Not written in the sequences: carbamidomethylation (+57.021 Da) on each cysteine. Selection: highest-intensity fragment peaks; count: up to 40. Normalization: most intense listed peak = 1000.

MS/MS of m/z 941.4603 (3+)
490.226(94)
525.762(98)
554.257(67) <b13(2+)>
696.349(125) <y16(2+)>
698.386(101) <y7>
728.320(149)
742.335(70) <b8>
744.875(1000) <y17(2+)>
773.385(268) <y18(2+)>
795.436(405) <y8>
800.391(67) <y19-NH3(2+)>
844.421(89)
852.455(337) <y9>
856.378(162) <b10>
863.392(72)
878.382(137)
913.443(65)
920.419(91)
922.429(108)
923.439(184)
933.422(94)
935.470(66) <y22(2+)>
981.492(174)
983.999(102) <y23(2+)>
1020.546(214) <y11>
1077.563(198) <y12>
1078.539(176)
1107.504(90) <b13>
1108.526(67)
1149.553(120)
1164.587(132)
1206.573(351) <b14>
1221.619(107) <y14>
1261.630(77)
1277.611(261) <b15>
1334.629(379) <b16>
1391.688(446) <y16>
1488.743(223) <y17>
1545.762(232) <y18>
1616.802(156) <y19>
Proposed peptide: GAP[Oxidation]GEKGEGGPPGVAGPP[Oxidation]GGSGPAGPP[Oxidation]GPQGVK
Confidence: 35%
Alternatives: anything else - 65%

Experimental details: Sample from Homo sapiens. Sample conditions: material: dermis (de-epithelialized skin); extract: 4 M guanidine hydrochloride (integral ECM fraction). The sample was digested using trypsin. Instrument for these spectra: Q Exactive.